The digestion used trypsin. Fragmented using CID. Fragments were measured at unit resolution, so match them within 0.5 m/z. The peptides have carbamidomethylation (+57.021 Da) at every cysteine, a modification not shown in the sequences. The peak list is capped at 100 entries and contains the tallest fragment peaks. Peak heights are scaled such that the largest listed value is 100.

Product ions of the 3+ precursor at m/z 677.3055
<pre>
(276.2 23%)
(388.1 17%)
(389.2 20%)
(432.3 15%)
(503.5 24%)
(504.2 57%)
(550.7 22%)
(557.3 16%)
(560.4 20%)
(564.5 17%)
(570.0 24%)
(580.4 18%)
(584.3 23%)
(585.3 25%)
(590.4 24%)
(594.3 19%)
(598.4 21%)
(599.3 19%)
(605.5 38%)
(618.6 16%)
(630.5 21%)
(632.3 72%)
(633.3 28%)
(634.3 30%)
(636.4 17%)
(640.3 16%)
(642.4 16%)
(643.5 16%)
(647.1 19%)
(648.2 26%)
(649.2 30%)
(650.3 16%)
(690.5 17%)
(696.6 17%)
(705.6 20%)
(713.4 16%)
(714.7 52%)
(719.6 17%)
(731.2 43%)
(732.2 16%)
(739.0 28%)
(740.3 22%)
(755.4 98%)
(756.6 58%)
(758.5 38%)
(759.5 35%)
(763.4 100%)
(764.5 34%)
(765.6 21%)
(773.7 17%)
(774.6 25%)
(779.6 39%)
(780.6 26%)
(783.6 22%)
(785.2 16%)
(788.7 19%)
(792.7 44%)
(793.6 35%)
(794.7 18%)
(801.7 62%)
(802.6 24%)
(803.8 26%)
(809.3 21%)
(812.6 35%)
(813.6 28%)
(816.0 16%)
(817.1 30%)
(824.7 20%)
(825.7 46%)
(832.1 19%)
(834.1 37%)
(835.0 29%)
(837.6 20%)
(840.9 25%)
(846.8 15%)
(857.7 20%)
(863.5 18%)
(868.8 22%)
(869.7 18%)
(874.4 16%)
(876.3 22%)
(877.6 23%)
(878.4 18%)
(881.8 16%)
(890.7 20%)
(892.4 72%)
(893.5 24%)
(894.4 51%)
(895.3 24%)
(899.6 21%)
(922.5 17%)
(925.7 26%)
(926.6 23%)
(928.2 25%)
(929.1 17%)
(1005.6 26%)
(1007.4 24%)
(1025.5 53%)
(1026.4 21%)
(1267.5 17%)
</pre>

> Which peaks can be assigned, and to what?
y2: 276.2
y3: 389.2
y4: 504.2
y5: 632.3
y6: 763.4
y7: 892.4
y8: 1005.6
y8++: 503.5
y11++: 714.7
b6: 731.2
b7: 894.4
b8: 1025.5
b9++: 570.0
b10: 1267.5
b10++: 634.3
y7-H2O: 874.4
b3-H2O: 388.1
b7-H2O: 876.3
b8-H2O: 1007.4
y5 M+1: 633.3
b6 M+1: 732.2
y7 M+1: 893.5
b7 M+1: 895.3
b8 M+1: 1026.4

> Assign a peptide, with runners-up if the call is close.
{"EEM[+15.9949]PVEYMLEMQDITR": "almost certain, 99%"}